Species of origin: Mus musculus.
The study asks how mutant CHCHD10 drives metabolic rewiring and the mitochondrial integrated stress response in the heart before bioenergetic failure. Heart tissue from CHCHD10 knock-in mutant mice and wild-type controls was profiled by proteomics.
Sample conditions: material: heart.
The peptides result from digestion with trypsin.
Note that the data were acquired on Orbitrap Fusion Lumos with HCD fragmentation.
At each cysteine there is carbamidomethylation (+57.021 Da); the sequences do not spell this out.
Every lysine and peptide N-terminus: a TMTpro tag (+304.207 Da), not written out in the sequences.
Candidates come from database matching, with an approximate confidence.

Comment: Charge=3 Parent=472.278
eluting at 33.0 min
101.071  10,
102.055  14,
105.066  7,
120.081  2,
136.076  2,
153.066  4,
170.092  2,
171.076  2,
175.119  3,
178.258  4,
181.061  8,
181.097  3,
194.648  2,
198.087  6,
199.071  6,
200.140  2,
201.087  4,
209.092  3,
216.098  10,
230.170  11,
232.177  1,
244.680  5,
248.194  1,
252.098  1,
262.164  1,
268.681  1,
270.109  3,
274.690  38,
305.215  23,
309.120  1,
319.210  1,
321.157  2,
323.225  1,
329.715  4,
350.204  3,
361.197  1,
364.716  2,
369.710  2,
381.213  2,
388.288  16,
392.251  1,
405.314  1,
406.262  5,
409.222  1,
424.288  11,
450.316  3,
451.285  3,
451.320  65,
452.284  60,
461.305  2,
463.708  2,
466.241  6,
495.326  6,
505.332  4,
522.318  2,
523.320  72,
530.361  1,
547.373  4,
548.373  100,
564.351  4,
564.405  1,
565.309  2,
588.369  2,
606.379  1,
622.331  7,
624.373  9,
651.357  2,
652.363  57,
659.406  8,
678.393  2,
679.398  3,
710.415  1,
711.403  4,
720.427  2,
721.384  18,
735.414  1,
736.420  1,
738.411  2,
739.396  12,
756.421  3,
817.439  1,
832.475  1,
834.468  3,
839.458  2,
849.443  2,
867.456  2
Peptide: FAESQPK
Probability: 99%
Modified residues: only the fixed ones | Monoisotopic mass: 1413.8113 Da | Explained intensity: 74% | Bond coverage: 6 of 6 | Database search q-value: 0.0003 | Taxon: Mus musculus | Measured neutral mass: 1413.812 Da
Peak labels: {"imm(Q)": 101.071, "imm(E)": 102.055, "imm(F)": 120.081, "internal-SQ-H2O": 198.087, "internal-AE": 201.087, "internal-SQ": 216.098, "y2^2": 274.690, "whole tag": 305.215, "a1": 424.288, "y1": 451.320, "b1": 452.284, "a2": 495.326, "b2": 523.320, "y2-H2O": 530.361, "y2": 548.373, "a3": 624.373, "b3": 652.363, "y3-NH3": 659.406, "a4": 711.403, "b4-H2O": 721.384, "b4": 739.396, "a5": 839.458, "b5-H2O": 849.443, "b5": 867.456}